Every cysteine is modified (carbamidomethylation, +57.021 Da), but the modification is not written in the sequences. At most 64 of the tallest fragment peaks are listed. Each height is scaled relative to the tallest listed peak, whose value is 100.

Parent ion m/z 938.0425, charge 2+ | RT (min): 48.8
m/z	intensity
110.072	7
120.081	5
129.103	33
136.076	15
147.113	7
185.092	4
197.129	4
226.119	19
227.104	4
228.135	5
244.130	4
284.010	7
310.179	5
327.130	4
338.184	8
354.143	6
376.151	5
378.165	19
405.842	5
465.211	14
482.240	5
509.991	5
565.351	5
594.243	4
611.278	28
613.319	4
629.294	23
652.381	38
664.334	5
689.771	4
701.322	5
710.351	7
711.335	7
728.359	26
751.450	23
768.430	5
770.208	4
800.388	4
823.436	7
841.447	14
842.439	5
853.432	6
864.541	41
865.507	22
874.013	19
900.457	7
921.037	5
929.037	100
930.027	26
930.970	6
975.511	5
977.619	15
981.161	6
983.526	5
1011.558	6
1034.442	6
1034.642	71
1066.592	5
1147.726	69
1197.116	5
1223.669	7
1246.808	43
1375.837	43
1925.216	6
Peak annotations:
147.113 → y1
565.351 → y4
652.381 → y5
751.450 → y6
864.541 → y7
977.619 → y8
1034.642 → y9
1147.726 → y10
1246.808 → y11
1375.837 → y12
629.294 → b6
728.359 → b7
841.447 → b8
1011.558 → b10
129.103 → y1-H2O
354.143 → b4-H2O
482.240 → b5-H2O
611.278 → b6-H2O
710.351 → b7-H2O
711.335 → b7-NH3
823.436 → b8-H2O
929.037 → p-H2O++
136.076 → imm. Y
Best match: EGANKEVLGILVSYRVK
Confidence: 0.99
Theoretical neutral mass: 1874.0625 Da; Precursor error: +4.2 ppm; Matched intensity: 68%; Taxon: Homo sapiens; Measured neutral mass: 1874.070 Da

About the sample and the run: Sample: Homo sapiens. Digestion protease: trypsin. Fragmentation: HCD.